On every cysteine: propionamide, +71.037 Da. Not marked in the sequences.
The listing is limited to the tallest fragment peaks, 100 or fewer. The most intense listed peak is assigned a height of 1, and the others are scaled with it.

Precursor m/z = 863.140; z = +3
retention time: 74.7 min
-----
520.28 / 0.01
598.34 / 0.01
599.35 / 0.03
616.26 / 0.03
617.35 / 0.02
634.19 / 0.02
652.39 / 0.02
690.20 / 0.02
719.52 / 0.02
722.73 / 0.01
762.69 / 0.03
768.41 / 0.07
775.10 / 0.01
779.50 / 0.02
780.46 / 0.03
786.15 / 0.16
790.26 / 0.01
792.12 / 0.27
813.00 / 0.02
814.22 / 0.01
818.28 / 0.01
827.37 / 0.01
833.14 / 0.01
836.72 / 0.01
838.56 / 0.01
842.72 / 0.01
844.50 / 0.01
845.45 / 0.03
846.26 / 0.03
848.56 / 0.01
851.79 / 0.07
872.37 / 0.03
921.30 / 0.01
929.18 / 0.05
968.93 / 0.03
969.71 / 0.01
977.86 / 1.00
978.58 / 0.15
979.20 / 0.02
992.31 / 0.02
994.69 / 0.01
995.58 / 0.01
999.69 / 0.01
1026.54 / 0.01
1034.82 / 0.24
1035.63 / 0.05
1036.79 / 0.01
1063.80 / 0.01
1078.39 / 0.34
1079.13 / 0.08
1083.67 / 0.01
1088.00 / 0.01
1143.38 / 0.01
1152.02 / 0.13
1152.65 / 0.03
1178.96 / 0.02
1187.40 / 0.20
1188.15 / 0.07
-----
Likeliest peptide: TIAFSNPNGQVTITLSAVEDLIKR - very likely
Formula: C114H191N31O37
Matched intensity: 68%
Bond coverage: 8 of 23
Neutral mass: 2586.398 Da
Order not shown by the fragments: T1-I2, G9-A17, V18-R24
Annotation: 634.19 b6+ | 786.15 y22-NH3+++ or y22-H2O+++ | 792.12 y22+++ | 845.45 b8+ | 872.37 y7+ | 929.18 y17++ | 977.86 y18++ | 1034.82 y19++ | 1078.39 y20++ | 1152.02 y21++ | 1187.40 y22++

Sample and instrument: Experimental condition: run type: fraction series; organism: Methanosaeta and Candidatus Velamenicoccus archaeovorus (enrichment culture); material: cells; medium: methanogenic medium with limonene as carbon source; fraction: gel slice 10. Enzymatic digestion was performed using trypsin. Acquisition: CID on LTQ Orbitrap Velos. Fragment masses are of low resolution, good to about 0.5 m/z.